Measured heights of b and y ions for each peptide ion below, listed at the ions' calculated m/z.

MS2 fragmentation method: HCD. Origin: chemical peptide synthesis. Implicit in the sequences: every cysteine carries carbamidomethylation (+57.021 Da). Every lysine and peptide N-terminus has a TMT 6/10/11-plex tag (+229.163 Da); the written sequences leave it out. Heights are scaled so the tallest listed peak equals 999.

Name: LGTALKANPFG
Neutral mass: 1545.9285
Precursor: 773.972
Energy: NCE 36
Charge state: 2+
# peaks
223.108  60 <y2>
320.160  220 <y3>
343.254  260 <b1>
400.276  90 <b2>
434.203  30 <y4>
501.323  90 <b3>
521.855  290 <b6++>
557.373  220 <b7++>
572.361  130 <b4>
614.395  999 <b8++>
662.921  90 <b9++>
685.445  90 <b5>
736.456  110 <b10++>
862.498  50 <y6>
975.582  30 <y7>
1042.703  40 <b6>
1046.620  30 <y8>
1113.740  30 <b7>
1147.667  20 <y9>
1204.689  80 <y10>
1227.782  60 <b8>

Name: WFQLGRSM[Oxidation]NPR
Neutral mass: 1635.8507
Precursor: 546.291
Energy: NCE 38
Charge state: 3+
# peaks
175.119  634 <y1>
272.172  658 <y2>
386.215  390 <y3>
416.250  560 <b1>
473.748  24 <y8++>
509.295  512 <b6++>
533.250  49 <y4>
552.811  171 <b7++>
563.318  999 <b2>
611.311  97 <y10++>
626.329  97 <b8++>
683.350  171 <b9++>
691.377  901 <b3>
731.877  49 <b10++>
804.461  171 <b4>
861.482  146 <b5>

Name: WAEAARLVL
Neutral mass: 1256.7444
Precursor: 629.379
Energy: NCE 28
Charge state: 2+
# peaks
132.102  30 <y1>
231.170  80 <y2>
416.250  230 <b1>
457.756  410 <b6++>
487.287  110 <b2>
514.298  160 <b7++>
563.832  999 <b8++>
616.329  330 <b3>
642.430  340 <y6>
687.366  90 <b4>
758.403  60 <b5>
771.472  80 <y7>
842.509  270 <y8>

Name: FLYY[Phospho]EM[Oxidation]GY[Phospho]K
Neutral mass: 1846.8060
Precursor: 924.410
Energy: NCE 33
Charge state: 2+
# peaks
376.276  460 <y1>
377.239  999 <b1>
490.323  799 <b2>
619.305  80 <y2>
653.386  440 <b3>
676.327  310 <y3>
823.362  90 <y4>
896.416  230 <b4>
1025.458  280 <b5>
1172.494  40 <b6>
1195.435  50 <y6>
1358.498  80 <y7>
1472.545  50 <b8>

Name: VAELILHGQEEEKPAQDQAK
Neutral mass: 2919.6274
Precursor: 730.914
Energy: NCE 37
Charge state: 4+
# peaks
329.239  90 <b1>
376.276  170 <y1>
400.276  60 <b2>
447.313  140 <y2>
493.777  40 <y7++>
503.318  130 <b7++>
529.318  380 <b3>
531.829  150 <b8++>
575.371  310 <y3>
595.858  110 <b9++>
642.402  869 <b4>
645.703  120 <b13+++>
660.380  100 <b10++>
672.406  190 <y8++>
678.054  10 <b14+++>
685.029  340 <y14+++>
690.398  150 <y4>
701.733  30 <b15+++>
722.723  40 <y15+++>
724.901  60 <b11++>
736.927  120 <y9++>
744.419  30 <b16+++>
755.486  999 <b5>
782.762  70 <b17+++>
789.422  60 <b12++>
801.449  200 <y10++>
818.457  70 <y5>
825.448  20 <b18+++>
864.806  20 <y19+++>
865.970  240 <y11++>
868.570  709 <b6>
889.494  70 <y6>
929.999  140 <y12++>
958.510  889 <y13++>
968.051  40 <b13++>
986.547  380 <y7>
1027.039  220 <y14++>
1083.581  50 <y15++>
1173.639  10 <b17++>

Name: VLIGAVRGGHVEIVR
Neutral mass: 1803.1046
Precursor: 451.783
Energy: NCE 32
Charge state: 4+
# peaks
175.119  80 <y1>
274.187  60 <y2>
308.195  60 <y5++>
329.239  80 <b1>
387.271  260 <y3>
397.250  150 <b10+++>
417.242  30 <y12+++>
430.273  30 <b11+++>
433.746  10 <y8++>
442.323  270 <b2>
454.937  10 <y13+++>
469.821  10 <b7++>
473.287  90 <b12+++>
510.982  20 <b13+++>
516.314  500 <y4>
526.843  240 <b9++>
555.407  20 <b3>
561.331  20 <y10++>
595.372  999 <b10++>
596.849  40 <y11++>
612.428  30 <b4>
615.382  110 <y5>
625.360  300 <y12++>
644.906  20 <b11++>
681.902  40 <y13++>
683.465  10 <b5>
709.427  20 <b12++>
738.444  40 <y14++>

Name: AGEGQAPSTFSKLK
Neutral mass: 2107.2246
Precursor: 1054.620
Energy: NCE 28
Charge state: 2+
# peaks
301.207  260 <b1>
376.276  400 <y1>
487.271  410 <b3>
489.360  160 <y2>
544.293  130 <b4>
672.351  549 <b5>
683.429  200 <y8++>
718.948  90 <y9++>
743.389  999 <b6>
810.443  150 <b12++>
811.488  170 <y11++>
846.618  70 <y3>
866.985  380 <b13++>
876.009  90 <y12++>
904.520  140 <y13++>
927.473  60 <b8>
933.650  190 <y4>
1080.718  120 <y5>
1175.589  80 <b10>
1365.851  390 <y8>
1436.888  130 <y9>

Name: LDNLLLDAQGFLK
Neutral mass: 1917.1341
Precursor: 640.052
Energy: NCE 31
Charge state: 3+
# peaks
343.254  50 <b1>
376.276  649 <y1>
458.281  50 <b2>
489.360  669 <y2>
572.324  180 <b3>
636.428  320 <y3>
685.408  889 <b4>
693.450  999 <y4>
798.492  759 <b5>
821.508  190 <y5>
892.545  80 <y6>
911.576  290 <b6>
1007.572  100 <y7>
1026.603  310 <b7>
1097.640  180 <b8>
1120.656  50 <y8>
1282.720  40 <b10>

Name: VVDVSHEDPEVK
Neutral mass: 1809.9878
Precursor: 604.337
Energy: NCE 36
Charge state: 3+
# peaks
329.239  110 <b1>
351.223  190 <y4++>
376.276  450 <y1>
428.307  70 <b2>
433.750  330 <b6++>
475.344  350 <y2>
498.272  310 <b7++>
541.788  70 <y7++>
543.334  519 <b3>
555.785  889 <b8++>
585.304  20 <y8++>
634.838  10 <y9++>
642.402  220 <b4>
668.833  40 <b10++>
701.440  999 <y4>
729.434  500 <b5>
816.466  140 <y5>
866.493  20 <b6>
945.509  70 <y6>
995.536  10 <b7>
1110.563  30 <b8>

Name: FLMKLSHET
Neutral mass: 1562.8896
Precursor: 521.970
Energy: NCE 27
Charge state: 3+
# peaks
120.066  26 <y1>
249.108  66 <y2>
377.239  13 <b1>
386.167  79 <y3>
473.199  39 <y4>
489.814  171 <b4++>
490.323  92 <b2>
546.356  302 <b5++>
589.872  999 <b6++>
658.402  697 <b7++>
722.923  26 <b8++>

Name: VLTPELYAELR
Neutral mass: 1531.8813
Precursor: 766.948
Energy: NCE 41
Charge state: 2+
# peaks
175.119  709 <y1>
288.203  819 <y2>
329.239  999 <b1>
417.246  50 <y3>
442.323  609 <b2>
488.283  80 <y4>
543.370  539 <b3>
546.290  60 <y9++>
651.346  80 <y5>
764.430  230 <y6>
769.466  470 <b5>
882.550  270 <b6>
893.473  30 <y7>
990.525  310 <y8>
1045.613  60 <b7>
1091.573  90 <y9>
1116.650  30 <b8>
1204.657  190 <y10>
1245.693  30 <b9>